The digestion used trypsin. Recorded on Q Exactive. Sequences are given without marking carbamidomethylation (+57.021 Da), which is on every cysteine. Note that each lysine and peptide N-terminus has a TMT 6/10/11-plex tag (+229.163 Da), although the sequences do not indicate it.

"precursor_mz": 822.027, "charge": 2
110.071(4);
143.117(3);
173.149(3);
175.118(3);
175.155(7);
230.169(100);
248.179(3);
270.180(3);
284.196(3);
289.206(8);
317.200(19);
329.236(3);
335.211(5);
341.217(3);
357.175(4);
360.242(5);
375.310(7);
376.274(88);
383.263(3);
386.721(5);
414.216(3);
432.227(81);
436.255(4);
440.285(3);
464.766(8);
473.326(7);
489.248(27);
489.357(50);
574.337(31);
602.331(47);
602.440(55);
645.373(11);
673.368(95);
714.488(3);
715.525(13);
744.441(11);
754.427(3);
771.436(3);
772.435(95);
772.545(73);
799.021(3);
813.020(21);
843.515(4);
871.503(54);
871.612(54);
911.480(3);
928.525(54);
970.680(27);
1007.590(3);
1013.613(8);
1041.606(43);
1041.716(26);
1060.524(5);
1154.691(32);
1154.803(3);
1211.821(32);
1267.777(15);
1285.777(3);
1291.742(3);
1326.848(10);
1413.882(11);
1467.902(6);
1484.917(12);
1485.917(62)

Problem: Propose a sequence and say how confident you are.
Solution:
  SDGLAVVGILLK	almost certain

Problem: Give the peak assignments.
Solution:
m/z 230.17: intact tag
m/z 673.37: b5
m/z 772.44: b6
m/z 376.27: y1
m/z 432.23: b2
m/z 772.55: y5
m/z 602.44: y3
m/z 871.50: b7
m/z 871.61: y6
m/z 928.53: b8
m/z 489.36: y2
m/z 602.33: b4
m/z 1041.61: b9
m/z 1154.69: b10
m/z 1211.82: y10
m/z 574.34: a4
m/z 970.68: y7
m/z 489.25: b3
m/z 1041.72: y8
m/z 813.02: precursor-H2O^2+
m/z 317.20: b1
m/z 1267.78: b11
m/z 715.53: y4
m/z 645.37: a5
m/z 744.44: a6
m/z 1326.85: y11
m/z 289.21: a1
m/z 1013.61: a9
m/z 357.18: internal-DGLA
m/z 414.22: b2-H2O
m/z 284.20: internal-LAV
m/z 1154.80: y9
m/z 341.22: internal-GLAV
m/z 754.43: b6-H2O
m/z 270.18: internal-AVV
m/z 383.26: internal-LAVV

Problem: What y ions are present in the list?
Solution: y1, y2, y3, y4, y5, y6, y7, y8, y9, y10 and y11.

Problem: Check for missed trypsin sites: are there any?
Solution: Count: 0.

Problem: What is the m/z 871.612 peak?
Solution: m/z 871.612 is identified as y6, representing the last 6 residues (VGILLK), charge 1+.